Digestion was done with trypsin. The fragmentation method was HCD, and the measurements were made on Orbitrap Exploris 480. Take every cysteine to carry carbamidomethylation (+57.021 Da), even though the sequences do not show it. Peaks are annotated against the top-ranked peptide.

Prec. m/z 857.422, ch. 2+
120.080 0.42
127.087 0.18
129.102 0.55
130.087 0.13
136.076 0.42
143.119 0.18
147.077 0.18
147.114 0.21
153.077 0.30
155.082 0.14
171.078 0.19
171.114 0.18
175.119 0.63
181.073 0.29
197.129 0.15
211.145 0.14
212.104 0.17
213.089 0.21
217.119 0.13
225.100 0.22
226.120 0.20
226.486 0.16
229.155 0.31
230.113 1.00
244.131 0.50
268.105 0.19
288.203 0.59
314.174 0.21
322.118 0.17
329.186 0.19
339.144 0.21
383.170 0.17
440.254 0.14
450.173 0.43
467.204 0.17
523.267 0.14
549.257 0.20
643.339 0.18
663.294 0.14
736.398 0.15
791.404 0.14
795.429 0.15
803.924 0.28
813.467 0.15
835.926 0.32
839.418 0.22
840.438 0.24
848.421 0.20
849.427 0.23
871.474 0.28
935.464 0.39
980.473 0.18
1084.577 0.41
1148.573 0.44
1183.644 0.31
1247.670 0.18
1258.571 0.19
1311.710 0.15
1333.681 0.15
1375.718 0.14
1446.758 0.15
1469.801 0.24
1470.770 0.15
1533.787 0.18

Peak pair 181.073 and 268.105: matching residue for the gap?
A difference of 87.032 is observed; it matches serine (S), residue mass 87.032.

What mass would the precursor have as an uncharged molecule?
It comes to 1712.829 Da, via (m/z − 1.00728) × 2.

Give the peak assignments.
175.119	y(1) +R
288.203	y(2) +L
791.404	y(6)
848.421	y(7) +G
935.464	y(8) +S
1148.573	y(10) +NV
1375.718	y(12) +QV
1446.758	y(13) +A
1533.787	y(14) +S
181.073	b(1) +[+43.0058]-H
268.105	b(2) +S
339.144	b(3) +A
467.204	b(4) +Q
1084.577	y(10)-CH4SO
1183.644	y(11)-CH4SO
1311.710	y(12)-CH4SO
450.173	b(4)-NH3
663.294	b(6)-NH3
153.077	a(1)
226.120	internal VSG-H2O
244.131	internal VSG

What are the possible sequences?
[+43.0058]-HSAQVNVSGIQM[+15.9949]DLR
Assignment confidence: fairly confident, 85%

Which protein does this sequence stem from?
Bactericidal permeability-increasing protein (SEUCBS140593_001785, A0ABP0B0Z7, Sporothrix eucalyptigena), residues 533 to 547.

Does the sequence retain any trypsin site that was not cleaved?
No missed sites.